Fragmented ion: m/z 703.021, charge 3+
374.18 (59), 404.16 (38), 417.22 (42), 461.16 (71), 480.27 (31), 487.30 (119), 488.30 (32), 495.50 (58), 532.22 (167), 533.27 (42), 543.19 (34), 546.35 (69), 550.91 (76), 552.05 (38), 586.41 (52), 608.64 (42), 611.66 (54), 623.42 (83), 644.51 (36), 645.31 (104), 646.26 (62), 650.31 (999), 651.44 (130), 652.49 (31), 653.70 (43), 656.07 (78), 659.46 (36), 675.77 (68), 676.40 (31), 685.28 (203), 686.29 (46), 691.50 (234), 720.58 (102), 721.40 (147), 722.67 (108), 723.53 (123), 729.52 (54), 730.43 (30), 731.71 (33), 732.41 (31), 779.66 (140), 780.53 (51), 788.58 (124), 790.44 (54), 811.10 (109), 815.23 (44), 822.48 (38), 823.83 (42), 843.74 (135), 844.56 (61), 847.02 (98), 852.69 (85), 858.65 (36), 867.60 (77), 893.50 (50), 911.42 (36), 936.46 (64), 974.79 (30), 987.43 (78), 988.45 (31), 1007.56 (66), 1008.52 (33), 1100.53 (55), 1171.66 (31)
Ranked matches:
1. (ac)-VDM(ox)GALDNLIANTAYLQAR - confident, 99%
Modifications: acetylation on the N-terminus and oxidation on M3
Molecular formula: C90H147N25O31S
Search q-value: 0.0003
Protein match: Rhodopsin kinase GRK7 (GRK7, Q8WTQ7)
Species: Homo sapiens
Precursor neutral mass: 2106.041 Da
Order taken from the database: V1-M3, D7-L9, Q17-R19
Fragment assignments: 374.18: y3 | 404.16: b3 | 461.16: b4 | 487.30: y4 | 488.30: y4 13C | 532.22: b5 | 533.27: b5 13C | 645.31: b6 | 650.31: y5 | 651.44: y5 13C | 685.28: b13-H2O 2+ or b13-NH3 2+ | 720.58: b14-H2O 2+ | 721.40: y6 | 779.66: y14-H2O 2+ | 788.58: y14 2+ | 811.10: b15 2+ | 822.48: y7 | 852.69: y16 2+ | 936.46: y8 | 987.43: b9 | 988.45: b9 13C | 1007.56: y9 | 1008.52: y9 13C | 1100.53: b10 | 1171.66: b11

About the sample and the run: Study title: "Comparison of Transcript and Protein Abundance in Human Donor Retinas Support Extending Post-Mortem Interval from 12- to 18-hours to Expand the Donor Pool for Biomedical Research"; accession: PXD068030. Derived from Homo sapiens. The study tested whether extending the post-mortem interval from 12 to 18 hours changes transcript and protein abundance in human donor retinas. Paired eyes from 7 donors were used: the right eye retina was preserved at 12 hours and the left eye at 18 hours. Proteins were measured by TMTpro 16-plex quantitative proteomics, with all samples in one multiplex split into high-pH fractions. Experimental condition: material: retina (macular punch inferior to fovea); mixed in multiplex: post-mortem interval 12 h and 18 h, 7 donors; fraction: high pH fraction 23% acetonitrile. The proteins had been digested by trypsin. Recorded with CID fragmentation (instrument: Orbitrap Eclipse). Fragment m/z values are accurate only to about 0.5.